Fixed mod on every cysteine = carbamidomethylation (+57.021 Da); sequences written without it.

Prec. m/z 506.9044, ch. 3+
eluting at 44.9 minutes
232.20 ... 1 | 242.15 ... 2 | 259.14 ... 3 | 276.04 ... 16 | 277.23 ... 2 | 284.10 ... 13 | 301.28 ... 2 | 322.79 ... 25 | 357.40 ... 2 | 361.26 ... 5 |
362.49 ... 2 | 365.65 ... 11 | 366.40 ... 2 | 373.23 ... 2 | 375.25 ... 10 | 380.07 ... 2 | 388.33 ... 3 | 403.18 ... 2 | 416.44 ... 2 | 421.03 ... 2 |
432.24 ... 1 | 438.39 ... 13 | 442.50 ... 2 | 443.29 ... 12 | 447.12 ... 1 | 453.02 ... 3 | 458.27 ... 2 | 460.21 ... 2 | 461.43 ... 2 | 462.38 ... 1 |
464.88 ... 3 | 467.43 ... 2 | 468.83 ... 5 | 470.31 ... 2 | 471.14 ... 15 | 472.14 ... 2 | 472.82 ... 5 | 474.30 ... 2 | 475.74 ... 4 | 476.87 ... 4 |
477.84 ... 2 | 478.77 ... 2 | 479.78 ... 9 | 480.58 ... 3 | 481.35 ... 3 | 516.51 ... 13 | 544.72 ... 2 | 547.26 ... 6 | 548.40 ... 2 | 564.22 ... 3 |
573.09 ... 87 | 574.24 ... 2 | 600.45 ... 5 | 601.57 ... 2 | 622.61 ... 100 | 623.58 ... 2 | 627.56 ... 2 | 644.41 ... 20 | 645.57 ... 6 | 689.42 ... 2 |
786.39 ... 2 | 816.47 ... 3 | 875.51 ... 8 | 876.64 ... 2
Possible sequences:
1. DCVLSKGDPGEWR (prob. 99%)
PTMs: only the fixed ones
Theoretical neutral mass: 1517.6933 Da
Precursor error: -1.3 ppm
Bonds covered: 7 of 12
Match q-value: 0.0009
Neutral mass: 1517.691 Da
Order taken from the database: D1-C2, G7-D8, P9-E11, W12-R13
Peak identities: 276.04 b2; 322.79 y5++; 361.26 y2; 375.25 b3; 438.39 b8++; 470.31 b4-H2O; 472.82 y8++; 516.51 y9++; 573.09 y10++; 622.61 y11++; 644.41 y5; 645.57 y5 isotope; 816.47 y7; 875.51 b8; 876.64 b8 isotope

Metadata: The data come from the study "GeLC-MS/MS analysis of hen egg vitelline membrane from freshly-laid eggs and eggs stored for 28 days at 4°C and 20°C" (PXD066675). The biological material was derived from Gallus gallus. Protease for the digest: trypsin. The measurements were made on LTQ Orbitrap Velos. MS2 resolution: low (0.5 m/z tolerance).